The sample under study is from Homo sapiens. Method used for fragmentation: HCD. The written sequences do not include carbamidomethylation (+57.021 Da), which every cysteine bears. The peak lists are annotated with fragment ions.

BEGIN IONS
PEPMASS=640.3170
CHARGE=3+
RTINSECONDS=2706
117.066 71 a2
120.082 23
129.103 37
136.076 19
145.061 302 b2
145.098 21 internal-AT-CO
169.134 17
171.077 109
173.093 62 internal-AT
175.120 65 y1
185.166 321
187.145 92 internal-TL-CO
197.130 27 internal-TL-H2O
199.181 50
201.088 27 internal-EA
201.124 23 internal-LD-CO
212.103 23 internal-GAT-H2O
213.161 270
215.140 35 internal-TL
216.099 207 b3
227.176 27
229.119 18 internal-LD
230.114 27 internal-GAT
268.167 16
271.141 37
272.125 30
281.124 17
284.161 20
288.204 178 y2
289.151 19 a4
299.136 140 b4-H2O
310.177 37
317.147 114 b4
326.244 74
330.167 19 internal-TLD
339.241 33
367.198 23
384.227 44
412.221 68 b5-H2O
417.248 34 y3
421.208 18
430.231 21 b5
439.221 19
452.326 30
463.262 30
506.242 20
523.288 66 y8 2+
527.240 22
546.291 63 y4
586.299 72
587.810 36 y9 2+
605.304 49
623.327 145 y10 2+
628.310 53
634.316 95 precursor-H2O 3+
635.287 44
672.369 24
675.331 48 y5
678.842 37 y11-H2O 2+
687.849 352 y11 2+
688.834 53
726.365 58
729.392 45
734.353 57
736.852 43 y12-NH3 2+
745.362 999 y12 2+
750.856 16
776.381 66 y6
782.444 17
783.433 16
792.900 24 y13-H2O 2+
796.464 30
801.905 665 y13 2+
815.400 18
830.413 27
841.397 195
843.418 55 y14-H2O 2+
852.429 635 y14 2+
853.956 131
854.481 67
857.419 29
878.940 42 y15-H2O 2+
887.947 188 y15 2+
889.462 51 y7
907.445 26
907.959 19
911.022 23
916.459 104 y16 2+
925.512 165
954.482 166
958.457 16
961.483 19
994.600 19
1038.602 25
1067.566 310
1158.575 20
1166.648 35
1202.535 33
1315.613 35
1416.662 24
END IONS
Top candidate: SGATLDEAERLTEEELR
Confidence in the match: secure, 99%
Elemental formula: C78H131N23O33; Bond coverage: 16 of 16; Observed mass: 1917.929 Da; Order taken from the database: none